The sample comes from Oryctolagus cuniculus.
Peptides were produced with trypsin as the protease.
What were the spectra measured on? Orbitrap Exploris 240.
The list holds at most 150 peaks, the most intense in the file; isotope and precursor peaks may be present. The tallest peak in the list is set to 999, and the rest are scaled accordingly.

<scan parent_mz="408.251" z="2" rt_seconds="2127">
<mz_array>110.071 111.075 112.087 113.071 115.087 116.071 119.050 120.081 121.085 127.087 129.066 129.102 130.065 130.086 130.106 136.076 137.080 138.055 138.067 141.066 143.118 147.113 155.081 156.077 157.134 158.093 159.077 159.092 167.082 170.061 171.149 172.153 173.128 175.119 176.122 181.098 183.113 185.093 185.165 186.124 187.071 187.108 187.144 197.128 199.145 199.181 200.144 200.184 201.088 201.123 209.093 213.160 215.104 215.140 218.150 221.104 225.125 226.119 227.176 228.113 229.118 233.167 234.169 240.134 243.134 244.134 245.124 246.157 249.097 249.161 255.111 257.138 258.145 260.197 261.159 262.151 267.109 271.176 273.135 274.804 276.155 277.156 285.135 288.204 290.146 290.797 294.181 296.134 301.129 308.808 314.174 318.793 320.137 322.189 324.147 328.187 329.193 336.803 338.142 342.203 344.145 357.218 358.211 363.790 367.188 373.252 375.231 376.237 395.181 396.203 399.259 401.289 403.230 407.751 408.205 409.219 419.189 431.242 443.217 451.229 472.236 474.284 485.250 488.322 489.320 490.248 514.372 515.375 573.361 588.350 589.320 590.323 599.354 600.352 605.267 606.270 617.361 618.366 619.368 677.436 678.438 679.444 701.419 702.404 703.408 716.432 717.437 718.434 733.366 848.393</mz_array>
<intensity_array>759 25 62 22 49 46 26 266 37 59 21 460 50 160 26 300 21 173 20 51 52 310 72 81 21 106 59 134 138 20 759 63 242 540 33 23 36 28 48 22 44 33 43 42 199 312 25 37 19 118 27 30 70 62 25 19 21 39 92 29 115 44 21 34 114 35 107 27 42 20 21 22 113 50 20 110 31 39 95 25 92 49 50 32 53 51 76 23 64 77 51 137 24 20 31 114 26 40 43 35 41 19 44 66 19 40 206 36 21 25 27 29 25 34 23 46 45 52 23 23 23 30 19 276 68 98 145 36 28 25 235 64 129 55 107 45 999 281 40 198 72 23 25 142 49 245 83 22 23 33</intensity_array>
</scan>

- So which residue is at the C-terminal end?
  Arginine (R)

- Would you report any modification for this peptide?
  No, nothing to report.

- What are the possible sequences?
  VVELISR
Estimated confidence: 99%

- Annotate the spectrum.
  {"175.119": "y1", "262.151": "y2", "375.231": "y3", "488.322": "y4", "617.361": "y5", "716.432": "y6", "199.145": "b2", "328.187": "b3", "158.093": "y1-NH3", "245.124": "y2-NH3", "358.211": "y3-NH3", "599.354": "y5-H2O", "171.149": "a2", "342.203": "int. VEL", "112.087": "imm(R-NH3)", "172.153": "a2 isotope", "176.122": "y1 isotope", "329.193": "b3 isotope", "376.237": "y3 isotope", "489.320": "y4 isotope", "600.352": "y5-H2O isotope", "618.366": "y5 isotope", "619.368": "y5 2nd isotope", "717.437": "y6 isotope", "718.434": "y6 2nd isotope"}
Further peaks fit a co-eluting peptide: DLVDDLK (2+, m/z 409.22): y1 147.113, b2 229.118, y2 260.197, b4 443.217, y4 490.248, y5 589.320, y6 702.404